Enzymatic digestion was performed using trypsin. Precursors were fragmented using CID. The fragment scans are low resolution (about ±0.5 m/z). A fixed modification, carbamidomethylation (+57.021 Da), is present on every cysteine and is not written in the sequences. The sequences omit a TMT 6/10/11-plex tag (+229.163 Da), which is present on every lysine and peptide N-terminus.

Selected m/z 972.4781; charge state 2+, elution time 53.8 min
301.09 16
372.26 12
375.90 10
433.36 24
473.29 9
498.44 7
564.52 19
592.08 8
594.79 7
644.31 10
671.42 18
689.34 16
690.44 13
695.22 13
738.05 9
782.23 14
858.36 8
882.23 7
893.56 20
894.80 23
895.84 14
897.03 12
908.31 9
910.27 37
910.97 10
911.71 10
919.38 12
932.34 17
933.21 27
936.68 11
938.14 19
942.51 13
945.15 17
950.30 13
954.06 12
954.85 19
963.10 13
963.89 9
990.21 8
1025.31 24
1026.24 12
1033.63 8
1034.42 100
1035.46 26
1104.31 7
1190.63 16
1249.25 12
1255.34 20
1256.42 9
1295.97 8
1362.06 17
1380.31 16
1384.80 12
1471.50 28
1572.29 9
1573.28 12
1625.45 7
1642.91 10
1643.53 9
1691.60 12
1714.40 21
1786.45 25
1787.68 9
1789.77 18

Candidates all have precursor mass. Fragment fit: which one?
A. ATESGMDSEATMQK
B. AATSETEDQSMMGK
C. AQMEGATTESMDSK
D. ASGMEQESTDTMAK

B, namely AATSETEDQSMMGK. Per candidate, the matched b and y ions number 4 for A, 20 for B, 8 for C and 4 for D.

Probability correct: 99%
Annotation:
375.90 y1
433.36 y2
695.22 y4
782.23 y5
910.27 y6
1025.31 y7
1255.34 y9
1471.50 y11
1643.53 y13
301.09 b1
372.26 b2
473.29 b3
689.34 b5
919.38 b7
1034.42 b8
1249.25 b10
1380.31 b11
1625.45 y13-H2O
1026.24 y7 iso1
1035.46 b8 iso1
1256.42 y9 iso1